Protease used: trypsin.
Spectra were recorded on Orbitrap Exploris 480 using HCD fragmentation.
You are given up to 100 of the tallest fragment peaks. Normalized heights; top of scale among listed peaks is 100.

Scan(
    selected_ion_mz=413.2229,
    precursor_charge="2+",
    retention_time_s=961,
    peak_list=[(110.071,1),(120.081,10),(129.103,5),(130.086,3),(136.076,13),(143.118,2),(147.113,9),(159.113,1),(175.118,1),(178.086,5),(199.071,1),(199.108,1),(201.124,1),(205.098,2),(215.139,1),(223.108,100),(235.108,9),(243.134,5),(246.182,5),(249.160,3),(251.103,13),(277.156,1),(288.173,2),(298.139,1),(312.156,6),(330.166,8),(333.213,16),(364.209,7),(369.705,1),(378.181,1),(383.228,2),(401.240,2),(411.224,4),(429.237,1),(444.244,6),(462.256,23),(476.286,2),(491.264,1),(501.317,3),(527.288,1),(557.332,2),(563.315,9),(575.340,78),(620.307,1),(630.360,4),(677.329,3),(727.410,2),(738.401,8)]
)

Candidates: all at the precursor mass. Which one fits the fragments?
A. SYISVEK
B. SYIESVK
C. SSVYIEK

B = SYIESVK.

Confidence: very strong, 99%
Peak labels:
m/z 147.113: y1
m/z 246.182: y2
m/z 333.213: y3
m/z 462.256: y4
m/z 575.340: y5
m/z 288.173: y5²⁺
m/z 738.401: y6
m/z 369.705: y6²⁺
m/z 251.103: b2
m/z 129.103: y1-H2O
m/z 130.086: y1-NH3
m/z 444.244: y4-H2O
m/z 557.332: y5-H2O
m/z 223.108: a2
m/z 215.139: internal IE-CO
m/z 243.134: internal IE
m/z 249.160: internal YI-CO
m/z 277.156: internal YI
m/z 312.156: internal IES-H2O
m/z 330.166: internal IES
m/z 429.237: internal IESV
m/z 136.076: imm(Y)